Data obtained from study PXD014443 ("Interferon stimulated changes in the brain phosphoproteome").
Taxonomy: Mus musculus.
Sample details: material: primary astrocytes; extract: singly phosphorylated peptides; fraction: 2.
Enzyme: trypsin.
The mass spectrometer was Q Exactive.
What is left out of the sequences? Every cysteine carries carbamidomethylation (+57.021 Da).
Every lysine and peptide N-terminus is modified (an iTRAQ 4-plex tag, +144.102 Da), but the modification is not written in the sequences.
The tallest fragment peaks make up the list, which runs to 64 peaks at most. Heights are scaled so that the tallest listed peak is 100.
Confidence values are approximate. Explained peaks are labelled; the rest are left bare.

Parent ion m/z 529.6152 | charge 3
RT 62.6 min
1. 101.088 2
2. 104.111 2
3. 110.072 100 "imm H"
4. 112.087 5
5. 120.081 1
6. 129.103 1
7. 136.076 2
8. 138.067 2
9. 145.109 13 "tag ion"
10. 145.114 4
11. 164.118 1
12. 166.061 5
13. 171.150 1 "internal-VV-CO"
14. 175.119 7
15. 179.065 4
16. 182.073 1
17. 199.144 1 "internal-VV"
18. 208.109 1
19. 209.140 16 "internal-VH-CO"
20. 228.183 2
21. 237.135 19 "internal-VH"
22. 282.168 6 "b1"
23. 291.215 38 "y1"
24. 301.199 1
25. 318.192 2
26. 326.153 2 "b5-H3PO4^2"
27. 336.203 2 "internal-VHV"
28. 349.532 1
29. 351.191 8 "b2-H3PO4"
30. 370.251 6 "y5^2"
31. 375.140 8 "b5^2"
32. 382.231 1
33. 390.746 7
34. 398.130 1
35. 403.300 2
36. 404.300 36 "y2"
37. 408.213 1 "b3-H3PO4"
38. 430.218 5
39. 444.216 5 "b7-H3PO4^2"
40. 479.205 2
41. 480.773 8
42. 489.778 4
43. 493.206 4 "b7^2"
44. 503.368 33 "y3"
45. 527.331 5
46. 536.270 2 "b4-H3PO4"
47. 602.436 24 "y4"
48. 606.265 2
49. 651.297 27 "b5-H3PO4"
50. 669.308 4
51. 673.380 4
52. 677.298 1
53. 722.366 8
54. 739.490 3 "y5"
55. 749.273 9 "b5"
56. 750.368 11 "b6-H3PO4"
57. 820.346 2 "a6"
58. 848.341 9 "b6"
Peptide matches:
- HS(ph)GQDVHVVLK: 99%
Modified residues: phosphorylation on S2
Formula: C61[13C]6H112N19[15N]2O21P
Theoretical neutral mass: 1585.8221 Da
Intensity explained: 80%
Protein match: NSFL1 cofactor p47 (Nsfl1c, Q9CZ44)
Observed mass: 1585.824 Da